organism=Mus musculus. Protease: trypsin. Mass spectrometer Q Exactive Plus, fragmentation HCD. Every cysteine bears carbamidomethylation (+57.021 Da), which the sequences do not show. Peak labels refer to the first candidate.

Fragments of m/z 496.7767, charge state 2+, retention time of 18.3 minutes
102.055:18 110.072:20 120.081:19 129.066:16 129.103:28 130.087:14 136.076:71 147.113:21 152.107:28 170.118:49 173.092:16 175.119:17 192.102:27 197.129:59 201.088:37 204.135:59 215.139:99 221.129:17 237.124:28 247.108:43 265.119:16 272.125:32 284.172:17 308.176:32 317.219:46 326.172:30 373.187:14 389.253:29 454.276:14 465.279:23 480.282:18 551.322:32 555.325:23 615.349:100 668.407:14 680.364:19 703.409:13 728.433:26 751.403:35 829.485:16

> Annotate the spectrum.
175.12  y(1)+ +R
389.25  y(2)+ +K(+86.04)
615.35  y(4)+ +PE
308.18  y(4)++
728.43  y(5)+ +L
829.49  y(6)+ +T
265.12  b(2)+ +YT
247.11  b(2)-H2O+
237.12  a(2)+
102.06  imm(E)
136.08  imm(Y)

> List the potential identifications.
- YTLPEK(+86.04)R 0.90

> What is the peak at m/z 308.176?
The annotation at m/z 308.176 is y(4)++, which stands for the last 4 residues (PEKR), charge 2+.

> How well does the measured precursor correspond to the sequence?
The calculated value is m/z 496.7742, and the resulting error is +5.0 ppm.

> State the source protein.
Metabotropic glutamate receptor 3 (Grm3, Q9QYS2), residues 717 to 723.